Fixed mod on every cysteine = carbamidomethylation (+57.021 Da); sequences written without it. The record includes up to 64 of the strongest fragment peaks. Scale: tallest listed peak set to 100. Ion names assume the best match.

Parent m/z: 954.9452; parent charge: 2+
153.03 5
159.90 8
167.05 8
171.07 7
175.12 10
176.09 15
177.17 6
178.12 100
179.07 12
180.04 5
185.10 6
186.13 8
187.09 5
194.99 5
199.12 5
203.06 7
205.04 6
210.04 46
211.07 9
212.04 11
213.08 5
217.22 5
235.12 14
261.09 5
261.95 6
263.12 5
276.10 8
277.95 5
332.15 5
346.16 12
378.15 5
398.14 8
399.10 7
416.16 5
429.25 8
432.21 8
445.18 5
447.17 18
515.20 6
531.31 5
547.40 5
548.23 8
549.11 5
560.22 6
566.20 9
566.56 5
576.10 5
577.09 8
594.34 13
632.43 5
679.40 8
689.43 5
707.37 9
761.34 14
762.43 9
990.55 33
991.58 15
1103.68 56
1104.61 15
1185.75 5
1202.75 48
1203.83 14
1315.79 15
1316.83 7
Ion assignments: [(175.12, "y1"), (432.21, "y3"), (531.31, "y4"), (632.43, "y5"), (761.34, "y6"), (990.55, "y8"), (1103.68, "y9"), (1202.75, "y10"), (1315.79, "y11"), (217.22, "b2"), (332.15, "b3"), (447.17, "b4"), (594.34, "b5"), (707.37, "b6"), (1185.75, "y10-NH3"), (199.12, "b2-H2O"), (429.25, "b4-H2O"), (576.10, "b5-H2O"), (689.43, "b6-H2O"), (566.20, "a5"), (679.40, "a6"), (991.58, "y8 iso1"), (1104.61, "y9 iso1"), (1203.83, "y10 iso1"), (1316.83, "y11 iso1")]
Candidate sequences:
- TDDDFIVLNDETVQER (prob. 0.99)
PTMs: none | Molecular formula: C80H125N21O33 | Theoretical neutral mass: 1907.8749 Da | Neutral mass: 1907.876 Da | Order not shown by the fragments: T1-D2, N9-D10, Q14-E15

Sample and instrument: Digest: trypsin. Fragmentation | HCD. Fragment masses are of low resolution, good to about 0.5 m/z.